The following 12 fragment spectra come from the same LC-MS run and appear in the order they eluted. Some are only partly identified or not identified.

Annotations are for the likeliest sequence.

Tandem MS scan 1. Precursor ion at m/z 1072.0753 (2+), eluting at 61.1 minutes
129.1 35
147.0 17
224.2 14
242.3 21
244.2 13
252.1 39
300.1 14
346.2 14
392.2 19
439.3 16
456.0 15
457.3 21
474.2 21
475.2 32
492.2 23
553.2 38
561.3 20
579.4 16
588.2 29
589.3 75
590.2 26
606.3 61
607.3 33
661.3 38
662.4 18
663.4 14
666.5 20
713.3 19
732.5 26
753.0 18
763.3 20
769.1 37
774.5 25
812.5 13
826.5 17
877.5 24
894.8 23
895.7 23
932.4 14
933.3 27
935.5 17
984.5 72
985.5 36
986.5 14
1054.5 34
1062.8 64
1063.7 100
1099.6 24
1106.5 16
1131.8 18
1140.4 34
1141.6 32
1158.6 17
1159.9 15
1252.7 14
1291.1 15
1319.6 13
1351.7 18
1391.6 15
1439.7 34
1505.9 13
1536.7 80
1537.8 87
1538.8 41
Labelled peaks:
mz,ion
147.0,y1
346.2,y3
475.2,y4
661.3,y5
774.5,y6
984.5,y8
1099.6,y9
1439.7,y13
1536.7,y14
769.1,y14 2+
242.3,b2
492.2,b4
606.3,b5
1158.6,b11
129.1,y1-H2O
457.3,y4-H2O
224.2,b2-H2O
474.2,b4-H2O
589.3,b5-NH3
1351.7,b13-NH3
1062.8,precursor-H2O 2+
590.2,b5-NH3 isotope
662.4,y5 isotope
985.5,y8 isotope
1537.8,y14 isotope
Potential peptides: {"QLIHNPPSGVDPIIWEQAK at M+1": 0.99}
Modifications: none
Explained intensity: 50%
Bond coverage: 11 of 18
Species: Xenopus laevis

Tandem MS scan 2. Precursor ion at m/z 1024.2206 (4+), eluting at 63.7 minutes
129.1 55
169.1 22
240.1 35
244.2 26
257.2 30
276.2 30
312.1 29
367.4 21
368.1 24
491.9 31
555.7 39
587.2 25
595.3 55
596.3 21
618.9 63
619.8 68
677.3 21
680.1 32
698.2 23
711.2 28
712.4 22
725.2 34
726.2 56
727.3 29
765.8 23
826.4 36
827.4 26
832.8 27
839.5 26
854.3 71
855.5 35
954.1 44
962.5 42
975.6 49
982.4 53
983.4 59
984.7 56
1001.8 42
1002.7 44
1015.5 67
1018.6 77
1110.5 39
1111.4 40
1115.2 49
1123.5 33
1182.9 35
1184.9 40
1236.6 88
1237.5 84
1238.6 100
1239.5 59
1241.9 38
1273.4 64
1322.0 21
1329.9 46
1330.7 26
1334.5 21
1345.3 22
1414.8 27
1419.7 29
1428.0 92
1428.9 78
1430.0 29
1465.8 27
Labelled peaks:
mz,ion
312.1,y2
826.4,y6
1236.6,y10
618.9,y10 2+
1115.2,y19 2+
1273.4,y22 2+
1329.9,y23 2+
1428.0,y25 2+
595.3,b5
726.2,b6
854.3,b7
982.4,b8
491.9,b8 2+
1110.5,b9
555.7,b9 2+
1238.6,b10
619.8,b10 2+
1334.5,y11-NH3
1419.7,b25-H2O 2+
129.1,a1
698.2,a6
596.3,b5 isotope
727.3,b6 isotope
855.5,b7 isotope
1237.5,y10 isotope
1239.5,b10 isotope
Potential peptides: {"RGSMYMQQQQPVLSTQDFNMAADIDPQNADVYHHR at M+2": 0.80}

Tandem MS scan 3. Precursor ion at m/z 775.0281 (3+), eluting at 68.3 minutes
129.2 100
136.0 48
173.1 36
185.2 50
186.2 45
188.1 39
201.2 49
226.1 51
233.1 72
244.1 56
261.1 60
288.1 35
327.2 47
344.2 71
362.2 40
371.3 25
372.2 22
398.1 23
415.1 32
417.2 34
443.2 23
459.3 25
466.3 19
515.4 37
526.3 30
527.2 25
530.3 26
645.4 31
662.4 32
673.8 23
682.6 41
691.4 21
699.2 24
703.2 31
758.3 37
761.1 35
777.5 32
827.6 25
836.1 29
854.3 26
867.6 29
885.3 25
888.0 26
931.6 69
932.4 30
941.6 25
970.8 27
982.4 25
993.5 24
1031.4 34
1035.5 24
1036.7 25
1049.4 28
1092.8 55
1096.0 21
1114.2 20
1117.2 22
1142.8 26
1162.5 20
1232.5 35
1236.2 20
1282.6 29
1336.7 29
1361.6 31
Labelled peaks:
mz,ion
288.1,y2
417.2,y3
530.3,y4
645.4,y5
1232.5,y10
1361.6,y11
931.6,y16 2+
1031.4,y18 2+
1096.0,y19 2+
261.1,b2
362.2,b3
443.2,b4-H2O
233.1,a2
758.3,y6 or b7-H2O
888.0,y15 2+ or b16-H2O 2+
Potential peptides: {"METVSDLGKEDEDDLDLELR at M+1": 0.99}
Modifications: none
Explained intensity: 26%
Bond coverage: 10 of 19
Species: Xenopus laevis

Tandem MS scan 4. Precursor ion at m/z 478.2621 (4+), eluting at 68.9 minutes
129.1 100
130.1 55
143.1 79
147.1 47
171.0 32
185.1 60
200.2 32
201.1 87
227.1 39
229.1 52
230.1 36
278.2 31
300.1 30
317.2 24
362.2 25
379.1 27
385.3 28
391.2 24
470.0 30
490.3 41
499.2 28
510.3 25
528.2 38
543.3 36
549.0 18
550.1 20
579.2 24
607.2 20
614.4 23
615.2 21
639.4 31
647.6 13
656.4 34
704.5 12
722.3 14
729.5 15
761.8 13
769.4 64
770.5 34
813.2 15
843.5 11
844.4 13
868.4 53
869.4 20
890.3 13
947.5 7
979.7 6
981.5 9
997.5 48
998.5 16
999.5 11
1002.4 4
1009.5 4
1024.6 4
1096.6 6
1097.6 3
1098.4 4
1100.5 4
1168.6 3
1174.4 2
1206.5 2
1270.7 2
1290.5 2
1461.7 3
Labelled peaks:
mz,ion
147.1,y1
278.2,y2
391.2,y3
528.2,y4
656.4,y5
769.4,y6
385.3,y6 2+
868.4,y7
997.5,y8
499.2,y8 2+
1096.6,y9
549.0,y9 2+
317.2,b3
543.3,b5
614.4,b6
129.1,y1-H2O
510.3,y4-H2O
300.1,b3-NH3
1024.6,b10-NH3
770.5,y6 isotope
869.4,y7 isotope
998.5,y8 isotope
1097.6,y9 isotope
Potential peptides: {"TKSPEAQAVEVLQHLMK at M+1": 0.99}
Modifications: none
Explained intensity: 45%
Bond coverage: 12 of 16
Species: Xenopus laevis

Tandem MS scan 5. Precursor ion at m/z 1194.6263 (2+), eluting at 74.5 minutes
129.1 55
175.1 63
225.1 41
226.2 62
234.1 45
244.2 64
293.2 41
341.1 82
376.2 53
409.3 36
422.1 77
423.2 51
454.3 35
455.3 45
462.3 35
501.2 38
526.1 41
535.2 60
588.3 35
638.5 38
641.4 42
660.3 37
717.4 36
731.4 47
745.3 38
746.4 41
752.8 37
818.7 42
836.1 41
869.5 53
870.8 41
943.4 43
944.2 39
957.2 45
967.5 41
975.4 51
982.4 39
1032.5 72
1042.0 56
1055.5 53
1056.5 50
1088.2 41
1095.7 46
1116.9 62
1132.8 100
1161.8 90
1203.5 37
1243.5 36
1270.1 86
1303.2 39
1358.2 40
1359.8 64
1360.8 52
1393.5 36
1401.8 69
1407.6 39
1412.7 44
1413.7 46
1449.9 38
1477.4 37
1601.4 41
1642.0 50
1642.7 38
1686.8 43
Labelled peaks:
mz,ion
234.1,y2
376.2,y4
588.3,y6
975.4,y10
1359.8,y14
293.2,b2
422.1,b3
535.2,b4
1412.7,b13
1360.8,y14 isotope
1413.7,b13 isotope
Potential peptides: {"YEELIVGSHEIAASTAQLVAASK at M+1": 0.98}
Modifications: none
Explained intensity: 18%
Bond coverage: 8 of 22

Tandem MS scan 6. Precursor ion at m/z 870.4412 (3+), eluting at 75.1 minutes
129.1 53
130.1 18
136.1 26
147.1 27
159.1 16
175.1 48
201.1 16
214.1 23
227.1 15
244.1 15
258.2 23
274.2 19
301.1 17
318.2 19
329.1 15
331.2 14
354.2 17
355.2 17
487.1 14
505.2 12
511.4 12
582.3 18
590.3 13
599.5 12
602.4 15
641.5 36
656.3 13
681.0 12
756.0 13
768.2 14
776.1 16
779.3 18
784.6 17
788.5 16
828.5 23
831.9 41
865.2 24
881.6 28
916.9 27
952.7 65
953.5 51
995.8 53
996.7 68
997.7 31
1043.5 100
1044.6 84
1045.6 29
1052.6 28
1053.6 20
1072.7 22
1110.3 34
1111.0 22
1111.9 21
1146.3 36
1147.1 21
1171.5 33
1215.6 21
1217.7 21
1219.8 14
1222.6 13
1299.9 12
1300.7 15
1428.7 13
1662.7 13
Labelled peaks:
mz,ion
175.1,y1
1043.5,y9
1171.5,y10
1300.7,y11
1428.7,y12
788.5,y13 2+
881.6,y15 2+
916.9,y16 2+
952.7,y17 2+
995.8,y18 2+
1052.6,y19 2+
1110.3,y20 2+
505.2,b6
776.1,b9
779.3,y13-H2O 2+
214.1,b3-H2O
301.1,b4-H2O
487.1,b6-H2O
147.1,a2
831.9,y14 2+ or b17 2+
1217.7,b24 2+ or y23 2+
1662.7,b17 or y14
159.1,Imm-W
1044.6,y9 isotope
Potential peptides: {"SSGSADLSAAVSFQEKPSINWASLR at M+1": 0.99}
Modifications: none
Explained intensity: 47%
Bond coverage: 12 of 24
Species: Xenopus laevis

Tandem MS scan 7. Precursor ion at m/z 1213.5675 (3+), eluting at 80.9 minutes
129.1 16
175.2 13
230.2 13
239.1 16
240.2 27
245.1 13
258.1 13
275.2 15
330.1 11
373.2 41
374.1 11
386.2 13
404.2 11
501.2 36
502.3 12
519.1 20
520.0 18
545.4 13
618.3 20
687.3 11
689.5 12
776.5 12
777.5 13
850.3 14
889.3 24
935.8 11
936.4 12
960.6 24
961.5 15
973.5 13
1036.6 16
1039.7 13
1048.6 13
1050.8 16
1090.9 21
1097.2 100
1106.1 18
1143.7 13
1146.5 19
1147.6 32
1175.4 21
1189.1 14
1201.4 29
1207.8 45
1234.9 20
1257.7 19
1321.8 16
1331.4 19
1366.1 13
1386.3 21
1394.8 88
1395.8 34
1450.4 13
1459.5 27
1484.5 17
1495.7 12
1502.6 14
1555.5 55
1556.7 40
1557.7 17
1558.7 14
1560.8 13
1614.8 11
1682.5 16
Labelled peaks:
mz,ion
275.2,y2
404.2,y3
519.1,y4
618.3,y5
776.5,y7
889.3,y8
960.6,y9
1146.5,y10
936.4,y17 2+
1394.8,y25 2+
850.3,b7
1048.6,b18 2+
1106.1,b19 2+
1682.5,b30 2+
129.1,y1-H2O
258.1,y2-NH3
386.2,y3-H2O
501.2,y4-H2O
1366.1,b24-H2O 2+
1090.9,y20-H2O 2+ or y29-H2O 3+
1097.2,y29 3+ or b19-H2O 2+
502.3,y4-H2O isotope
961.5,y9 isotope
Potential peptides: {"DSFPFQKPMMETQVTTQVDGHSWALSAVDEQK at M+1": 0.50, "DSFPFQKPMMETQVTTQ[+0.9840]VDGHSWALSAVDEQK": 0.20, "DSFPFQKPMMETQ[+0.9840]VTTQVDGHSWALSAVDEQK": 0.05}

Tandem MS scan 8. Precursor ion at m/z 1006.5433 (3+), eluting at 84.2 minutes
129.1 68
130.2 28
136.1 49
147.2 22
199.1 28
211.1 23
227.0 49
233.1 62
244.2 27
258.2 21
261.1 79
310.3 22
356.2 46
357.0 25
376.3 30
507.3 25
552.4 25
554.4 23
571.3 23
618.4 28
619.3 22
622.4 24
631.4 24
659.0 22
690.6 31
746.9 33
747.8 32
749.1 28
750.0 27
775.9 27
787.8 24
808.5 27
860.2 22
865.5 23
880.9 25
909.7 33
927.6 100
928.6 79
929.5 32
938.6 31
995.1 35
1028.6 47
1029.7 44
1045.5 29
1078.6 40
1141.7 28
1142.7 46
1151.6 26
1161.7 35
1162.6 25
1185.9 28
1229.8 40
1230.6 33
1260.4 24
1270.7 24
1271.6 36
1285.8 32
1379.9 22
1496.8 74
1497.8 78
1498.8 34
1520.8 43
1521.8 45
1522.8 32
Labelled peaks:
mz,ion
147.2,y1
376.3,y3
618.4,y5
927.6,y8
1028.6,y9
1141.7,y10
571.3,y10 2+
1270.7,y11
1496.8,y13
749.1,y13 2+
1229.8,y21 2+
261.1,b2
1520.8,b13
938.6,b16 2+
995.1,b17 2+
1045.5,b18 2+
129.1,y1-H2O
258.2,y2-NH3
808.5,b7-NH3
233.1,a2
136.1,Imm-Y
1497.8,y13 isotope
1521.8,b13 isotope
Potential peptides: {"LFVAQHESYKGFLPEELTPLVLETQK at M+1": 0.90}
Modifications: none
Explained intensity: 45%
Bond coverage: 10 of 25
Species: Xenopus laevis

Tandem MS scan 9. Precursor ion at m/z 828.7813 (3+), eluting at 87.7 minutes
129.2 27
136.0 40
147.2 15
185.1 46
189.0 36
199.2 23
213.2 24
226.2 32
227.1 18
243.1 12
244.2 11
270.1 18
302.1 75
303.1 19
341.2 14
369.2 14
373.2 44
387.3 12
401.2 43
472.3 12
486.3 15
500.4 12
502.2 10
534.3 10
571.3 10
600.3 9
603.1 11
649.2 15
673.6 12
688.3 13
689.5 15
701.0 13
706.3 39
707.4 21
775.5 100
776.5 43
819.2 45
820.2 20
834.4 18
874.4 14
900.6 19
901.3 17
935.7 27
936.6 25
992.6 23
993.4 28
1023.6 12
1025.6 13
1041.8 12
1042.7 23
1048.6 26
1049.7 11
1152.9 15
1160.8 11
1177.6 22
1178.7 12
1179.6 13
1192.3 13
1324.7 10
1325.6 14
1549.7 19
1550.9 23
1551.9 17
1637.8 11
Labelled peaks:
mz,ion
147.2,y1
649.2,y5
706.3,y6
834.4,y7
1048.6,y9
1177.6,y10
1324.7,y11
1549.7,y13
775.5,y13 2+
819.2,y14 2+
900.6,y15 2+
992.6,y17 2+
189.0,b2
302.1,b3
401.2,b4
500.4,b5
534.3,y4-H2O
688.3,y6-H2O
571.3,b11-H2O 2+
373.2,a4
472.3,a5
136.0,Imm-Y
707.4,y6 isotope
1049.7,y9 isotope
1178.7,y10 isotope
1550.9,y13 isotope
Potential peptides: {"MGLVVIAYSPQFETLKGPYLEK at M+1": 0.99}
Modifications: none
Explained intensity: 51%
Bond coverage: 14 of 21

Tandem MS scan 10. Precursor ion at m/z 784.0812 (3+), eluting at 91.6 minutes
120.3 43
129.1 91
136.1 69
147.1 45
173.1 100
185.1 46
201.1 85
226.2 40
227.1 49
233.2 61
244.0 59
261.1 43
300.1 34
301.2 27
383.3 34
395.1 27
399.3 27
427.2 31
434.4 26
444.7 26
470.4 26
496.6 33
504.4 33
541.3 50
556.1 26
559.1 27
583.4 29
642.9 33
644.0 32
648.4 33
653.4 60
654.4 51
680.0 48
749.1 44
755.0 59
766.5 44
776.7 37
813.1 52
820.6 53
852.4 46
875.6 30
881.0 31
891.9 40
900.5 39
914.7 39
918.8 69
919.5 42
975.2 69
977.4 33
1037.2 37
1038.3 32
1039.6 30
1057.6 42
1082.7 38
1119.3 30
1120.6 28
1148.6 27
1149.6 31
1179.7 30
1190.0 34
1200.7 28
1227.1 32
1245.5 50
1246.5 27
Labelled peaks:
mz,ion
583.4,y5
900.5,y8
1200.7,y10
680.0,y12 2+
918.8,y17 2+
975.2,y18 2+
201.1,b2
1149.6,b12
173.1,a2
120.3,Imm-F
136.1,Imm-Y
Potential peptides: {"LSSIIDCTGTASYHGFLPVLVR at M+1": 0.99}
Modifications: none
Explained intensity: 23%
Bond coverage: 7 of 21

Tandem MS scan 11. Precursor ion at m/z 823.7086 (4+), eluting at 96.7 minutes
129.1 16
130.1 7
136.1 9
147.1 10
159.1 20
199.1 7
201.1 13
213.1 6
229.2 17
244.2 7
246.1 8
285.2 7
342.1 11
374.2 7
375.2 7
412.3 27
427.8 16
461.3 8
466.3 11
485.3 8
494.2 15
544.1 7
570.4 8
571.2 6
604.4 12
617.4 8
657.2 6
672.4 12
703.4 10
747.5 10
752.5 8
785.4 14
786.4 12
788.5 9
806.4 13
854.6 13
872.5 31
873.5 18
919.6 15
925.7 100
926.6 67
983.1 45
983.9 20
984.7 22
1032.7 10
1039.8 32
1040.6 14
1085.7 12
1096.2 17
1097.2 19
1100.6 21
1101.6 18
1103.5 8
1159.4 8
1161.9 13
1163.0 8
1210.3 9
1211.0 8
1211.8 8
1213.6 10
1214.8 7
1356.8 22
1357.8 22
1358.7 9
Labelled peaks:
mz,ion
147.1,y1
246.1,y2
604.4,y6
806.4,y8
919.6,y9
1032.7,y10
1356.8,y13
747.5,y14 2+
925.7,y18 2+
617.4,y18 3+
983.1,y19 2+
1039.8,y20 2+
1096.2,y21 2+
1161.9,y22 2+
1210.3,y23 2+
412.3,b4
672.4,b6
785.4,b7
872.5,b8
485.3,b9 2+
1100.6,b10
1213.6,b11
129.1,y1-H2O
229.2,y2-NH3
788.5,y8-H2O
854.6,b8-H2O
285.2,a3
136.1,Imm-Y
873.5,b8 isotope
1101.6,b10 isotope
1214.8,b11 isotope
1357.8,y13 isotope
Potential peptides: {"KAIVPYLSPMLLDPSTAHPNLILSDGLTSVK at M+1": 0.99}
Modifications: none
Explained intensity: 59%
Bond coverage: 17 of 30

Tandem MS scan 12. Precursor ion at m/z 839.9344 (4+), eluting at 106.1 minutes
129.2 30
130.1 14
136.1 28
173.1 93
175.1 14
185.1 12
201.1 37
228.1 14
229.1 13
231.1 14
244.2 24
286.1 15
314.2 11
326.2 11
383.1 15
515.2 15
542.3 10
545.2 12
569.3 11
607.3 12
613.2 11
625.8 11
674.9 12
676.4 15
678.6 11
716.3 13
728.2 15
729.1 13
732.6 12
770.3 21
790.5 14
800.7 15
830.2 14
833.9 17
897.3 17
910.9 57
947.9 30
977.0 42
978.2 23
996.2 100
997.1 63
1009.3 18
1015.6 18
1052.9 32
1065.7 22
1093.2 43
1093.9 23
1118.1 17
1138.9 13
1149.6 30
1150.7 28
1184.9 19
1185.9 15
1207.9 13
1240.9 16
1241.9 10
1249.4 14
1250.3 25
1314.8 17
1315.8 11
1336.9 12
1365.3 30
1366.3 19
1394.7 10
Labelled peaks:
mz,ion
175.1,y1
676.4,y5
613.2,y15 3+
996.2,y17 2+
1093.2,y19 2+
1149.6,y20 2+
790.5,y21 3+
977.0,y26 3+
1052.9,y28 3+
201.1,b2
314.2,b3
515.2,b5
173.1,a2
286.1,a3 or y2-NH3
Potential peptides: {"SILNSITEEALGHPGAFRSPLDQMDFILQR at M+1": 0.90}
Modifications: none
Explained intensity: 34%
Bond coverage: 11 of 29

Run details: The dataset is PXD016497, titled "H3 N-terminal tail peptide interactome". The sample was prepared from Xenopus laevis. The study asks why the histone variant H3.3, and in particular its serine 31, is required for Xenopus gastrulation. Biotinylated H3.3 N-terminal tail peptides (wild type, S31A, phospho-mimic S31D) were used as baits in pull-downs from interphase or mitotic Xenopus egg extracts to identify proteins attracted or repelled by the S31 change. Sample details: material: egg extract; extract: biotinylated H3.3 N-terminal tail peptide pull-down, streptavidin beads. Enzyme: trypsin. Spectra were recorded on Orbitrap Fusion using HCD fragmentation. Fragment masses are of low resolution, good to about 0.5 m/z.